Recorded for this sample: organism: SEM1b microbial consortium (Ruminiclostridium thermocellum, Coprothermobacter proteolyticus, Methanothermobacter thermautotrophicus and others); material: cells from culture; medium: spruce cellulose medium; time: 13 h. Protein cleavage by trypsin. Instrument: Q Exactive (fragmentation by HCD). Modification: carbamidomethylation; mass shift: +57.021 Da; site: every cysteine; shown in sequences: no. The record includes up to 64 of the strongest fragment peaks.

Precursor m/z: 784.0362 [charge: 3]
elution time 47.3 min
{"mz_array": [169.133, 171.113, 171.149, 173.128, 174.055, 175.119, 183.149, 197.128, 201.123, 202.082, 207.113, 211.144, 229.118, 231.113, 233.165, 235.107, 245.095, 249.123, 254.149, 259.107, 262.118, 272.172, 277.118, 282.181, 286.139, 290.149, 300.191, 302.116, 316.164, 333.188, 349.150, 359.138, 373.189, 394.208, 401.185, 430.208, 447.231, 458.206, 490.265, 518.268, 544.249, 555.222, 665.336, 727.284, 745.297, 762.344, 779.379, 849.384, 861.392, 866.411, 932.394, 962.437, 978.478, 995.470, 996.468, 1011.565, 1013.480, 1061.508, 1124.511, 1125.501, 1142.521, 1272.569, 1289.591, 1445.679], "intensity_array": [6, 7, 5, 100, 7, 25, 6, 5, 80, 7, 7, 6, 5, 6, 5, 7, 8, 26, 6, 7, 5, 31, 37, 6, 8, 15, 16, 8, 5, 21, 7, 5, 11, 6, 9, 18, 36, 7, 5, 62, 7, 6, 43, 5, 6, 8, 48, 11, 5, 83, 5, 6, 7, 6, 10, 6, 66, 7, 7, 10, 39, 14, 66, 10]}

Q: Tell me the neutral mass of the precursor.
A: Multiplying (m/z − 1.00728) by 3 gives a neutral mass of 2349.087 Da.

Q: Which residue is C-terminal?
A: It is arginine (R).

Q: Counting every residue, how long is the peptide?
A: It contains 21 residues.

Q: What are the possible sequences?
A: TVVW(kyn)NGPM(ox)GVFEFSNFANGTR
Estimated confidence: 85%
Lower-ranked matches: other 15%

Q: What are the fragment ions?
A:
  173.128 a2
  175.119 y1
  201.123 b2
  202.082 SN internal
  207.113 FS-CO internal
  235.107 FS internal
  245.095 PM(ox) internal
  249.123 FE-CO internal
  259.107 FE-H2O internal
  262.118 NF internal
  277.118 FE internal
  282.181 b3-H2O
  290.149 VW(kyn) internal
  300.191 b3
  302.116 GPM(ox) internal
  316.164 y3-NH3
  333.188 y3
  349.150 FSN internal
  359.138 GPM(ox)G internal
  401.185 PM(ox)GV internal
  430.208 y4-NH3
  447.231 y4
  490.265 b4
  518.268 y5
  665.336 y6
  779.379 y7
  849.384 y8-NH3
  866.411 y8
  962.437 b9
  995.470 y9-H2O
  1013.480 y9
  1061.508 b10
  1124.511 y10-H2O
  1125.501 y10-NH3
  1142.521 y10
  1272.569 y11-NH3
  1289.591 y11
  1445.679 y13

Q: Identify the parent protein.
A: Phosphoglycerate kinase (pgk, A3DBQ0, Acetivibrio thermocellus), residues 316 to 336.

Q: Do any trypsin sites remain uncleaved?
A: No, none.